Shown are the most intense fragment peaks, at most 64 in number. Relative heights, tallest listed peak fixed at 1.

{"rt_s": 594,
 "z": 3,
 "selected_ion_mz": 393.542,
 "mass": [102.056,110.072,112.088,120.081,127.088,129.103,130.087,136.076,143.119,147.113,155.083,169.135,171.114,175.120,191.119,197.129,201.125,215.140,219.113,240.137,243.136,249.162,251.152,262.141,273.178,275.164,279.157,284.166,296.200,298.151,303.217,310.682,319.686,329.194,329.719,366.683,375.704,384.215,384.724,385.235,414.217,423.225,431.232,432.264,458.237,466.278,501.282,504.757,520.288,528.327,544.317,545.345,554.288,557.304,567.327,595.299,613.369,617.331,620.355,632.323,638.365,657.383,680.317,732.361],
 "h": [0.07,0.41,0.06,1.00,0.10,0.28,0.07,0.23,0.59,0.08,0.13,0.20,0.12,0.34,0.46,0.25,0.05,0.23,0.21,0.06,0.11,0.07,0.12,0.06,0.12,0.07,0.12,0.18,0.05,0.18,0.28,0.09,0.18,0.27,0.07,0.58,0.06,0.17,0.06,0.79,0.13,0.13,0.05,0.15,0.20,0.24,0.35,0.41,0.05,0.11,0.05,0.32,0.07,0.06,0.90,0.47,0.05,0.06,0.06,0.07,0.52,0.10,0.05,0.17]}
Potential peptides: {"AVYLHHEPGR": 0.99}
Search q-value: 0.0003; Source protein: Two-component system response regulator (C3Y92_03255, A0A4P6HGP7); Location: 330-339; Measured neutral mass: 1177.604 Da
Fragment annotation:
  102.06 imm(E)
  110.07 imm(H)
  112.09 imm(R-17)
  136.08 imm(Y)
  143.12 a2
  171.11 b2
  175.12 y1
  298.15 y5^2
  329.19 y3
  366.68 y6^2
  414.22 y7-18^2
  423.23 y7^2
  458.24 y4
  504.76 y8^2
  554.29 y9^2
  595.30 y5
  732.36 y6

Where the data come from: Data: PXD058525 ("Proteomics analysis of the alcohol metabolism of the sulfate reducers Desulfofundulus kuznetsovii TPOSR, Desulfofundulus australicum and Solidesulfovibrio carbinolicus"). Conditions of this sample: material: cells; genotype: wild type; treatment: electron donor: methanol; dose: 20 mM; medium: sulfate basal medium with cobalt and vitamin B12; time: mid-exponential phase. The enzyme used for digestion was trypsin. The fragmentation method was HCD, and the measurements were made on Orbitrap Exploris 480.